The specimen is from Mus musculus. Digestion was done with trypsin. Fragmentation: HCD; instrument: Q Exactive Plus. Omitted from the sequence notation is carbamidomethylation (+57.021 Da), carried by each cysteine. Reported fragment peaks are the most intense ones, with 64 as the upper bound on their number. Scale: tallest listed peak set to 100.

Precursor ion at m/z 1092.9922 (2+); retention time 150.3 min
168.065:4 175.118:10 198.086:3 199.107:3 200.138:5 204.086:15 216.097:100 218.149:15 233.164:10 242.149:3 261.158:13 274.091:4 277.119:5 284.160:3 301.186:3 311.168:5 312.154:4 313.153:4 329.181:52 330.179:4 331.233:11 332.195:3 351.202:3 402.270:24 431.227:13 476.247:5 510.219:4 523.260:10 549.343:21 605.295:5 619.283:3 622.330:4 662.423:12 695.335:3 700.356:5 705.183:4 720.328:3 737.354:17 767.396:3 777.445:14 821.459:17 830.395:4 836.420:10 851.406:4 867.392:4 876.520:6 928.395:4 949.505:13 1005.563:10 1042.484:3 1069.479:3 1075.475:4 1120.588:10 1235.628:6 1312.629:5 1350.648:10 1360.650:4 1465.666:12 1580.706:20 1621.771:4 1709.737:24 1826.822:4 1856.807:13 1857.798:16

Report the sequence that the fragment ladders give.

The precursor ion at m/z 1092.9922 carries charge 2+, so its neutral mass is 2183.970 Da.

y ions in order from the C-terminus, measured from water plus a proton (19.018):
y2 218.149: +199.131 = tentatively A + K, order unknown
y3 331.233: +113.084 = L/I
y4 402.270: +71.037 = A
y5 549.343: +147.073 = F
y6 662.423: +113.080 = L/I
y7 777.445: +115.022 = D
y8 876.520: +99.075 = V
y9 1005.563: +129.043 = E
y10 1120.588: +115.025 = D
y11 1235.628: +115.040 = D
y12 1350.648: +115.020 = D
y13 1465.666: +115.018 = D
y14 1580.706: +115.040 = D
y15 1709.737: +129.031 = E
y16 1856.807: +147.070 = F
The last y ion falls 328.17 short of MH+, which corresponds to an open gap

The b series is read from the N-terminus and starts from a proton (1.007):
b2 216.097: +215.090 = tentatively N + T, or Q + S, order unknown
b3 329.181: +113.084 = L/I
b4 476.247: +147.066 = F
b5 605.295: +129.048 = E
b6 720.328: +115.033 = D

Putting the steps together: [215.090 Da]LFEDDDDDEVDLFAL[199.131 Da]. This is not a full sequence. Each L may be isoleucine.

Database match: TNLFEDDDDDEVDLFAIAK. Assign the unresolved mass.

- TN: calculated 215.091, observed 215.090
- AK: calculated 199.132, observed 199.131
The peptide's calculated mass is 2183.975 Da.

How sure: 99%
Marked peaks: b2 at 216.097, b3 at 329.181, y4 at 402.270, y15 at 1709.737, y5 at 549.343, y14 at 1580.706, y16 isotope at 1857.798, y2 at 218.149, y7 at 777.445, LF internal at 261.158, y16 at 1856.807, y13 at 1465.666, y6 at 662.423, y3 at 331.233, y10 at 1120.588, y12 at 1350.648, LF-CO internal at 233.164, y9 at 1005.563, y8 at 876.520, y11 at 1235.628, y2-H2O at 200.138, b4 at 476.247, FE internal at 277.119, b5 at 605.295, b3-H2O at 311.168, b3-NH3 at 312.154, b2-H2O at 198.086, LFA internal at 332.195, a3 at 301.186, y18++ at 1042.484, b6 at 720.328